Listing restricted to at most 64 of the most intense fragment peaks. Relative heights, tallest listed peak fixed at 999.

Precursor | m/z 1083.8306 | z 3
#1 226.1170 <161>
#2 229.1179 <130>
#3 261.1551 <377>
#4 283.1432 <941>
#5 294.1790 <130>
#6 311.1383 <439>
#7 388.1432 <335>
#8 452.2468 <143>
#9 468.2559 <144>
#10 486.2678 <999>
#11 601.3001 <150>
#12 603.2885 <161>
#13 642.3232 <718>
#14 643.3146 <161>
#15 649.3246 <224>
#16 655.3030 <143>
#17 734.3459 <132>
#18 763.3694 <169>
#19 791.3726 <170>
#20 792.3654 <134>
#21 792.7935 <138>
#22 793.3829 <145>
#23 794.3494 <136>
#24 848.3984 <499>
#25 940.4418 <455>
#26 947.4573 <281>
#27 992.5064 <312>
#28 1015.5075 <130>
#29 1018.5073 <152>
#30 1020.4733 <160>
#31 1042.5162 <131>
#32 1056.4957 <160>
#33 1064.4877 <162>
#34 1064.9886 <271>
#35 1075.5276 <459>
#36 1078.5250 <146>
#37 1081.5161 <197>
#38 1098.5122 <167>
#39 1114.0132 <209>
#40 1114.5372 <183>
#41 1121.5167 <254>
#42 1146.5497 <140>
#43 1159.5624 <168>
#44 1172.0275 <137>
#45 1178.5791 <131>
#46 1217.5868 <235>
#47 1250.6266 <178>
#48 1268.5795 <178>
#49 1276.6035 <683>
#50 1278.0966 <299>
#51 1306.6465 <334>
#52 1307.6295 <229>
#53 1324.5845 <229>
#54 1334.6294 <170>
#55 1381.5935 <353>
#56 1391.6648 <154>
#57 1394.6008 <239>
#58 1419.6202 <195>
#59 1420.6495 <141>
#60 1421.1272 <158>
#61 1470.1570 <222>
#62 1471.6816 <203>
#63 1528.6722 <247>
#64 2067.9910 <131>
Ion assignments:
y3	261.1551
a2	283.1432
b2	311.1383
TGND internal	388.1432
y5	486.2678
y6	649.3246
y7	763.3694
y9	1020.4733
b17-NH3++	1056.4957
y17++	1064.4877
b17++	1064.9886
y18++	1114.0132
y10	1121.5167
y21++	1276.6035
y12	1394.6008
y25++	1470.1570
Possible peptides: {"FYTGNDPLDVWDRYISWTEQNYPQGGK": "fairly high"}
PTMs: none | Calculated mass: 3248.4839 Da | Error: -4.3 ppm | Backbone bonds with an ion: 11 of 26 | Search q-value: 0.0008 | From protein: Mitotic checkpoint serine/threonine-protein kinase BUB1 beta (BUB1B, O60566) | Residues whose order the peaks leave open: F1-Y2, T3-D6, P7-D9, W11-I15, S16-W17, E19-Q20, P23-Q24, G25-K27

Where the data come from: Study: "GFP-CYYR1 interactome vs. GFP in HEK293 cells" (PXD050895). Sample from Homo sapiens. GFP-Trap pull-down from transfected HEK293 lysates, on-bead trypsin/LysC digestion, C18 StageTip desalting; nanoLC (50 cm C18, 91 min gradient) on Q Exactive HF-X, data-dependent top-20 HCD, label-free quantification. Sample details: strain: HEK293; material: cell lysate; extract: GFP-Trap affinity pull-down. The digestion used trypsin. Instrument used: Q Exactive HF-X. Fragmentation used: HCD.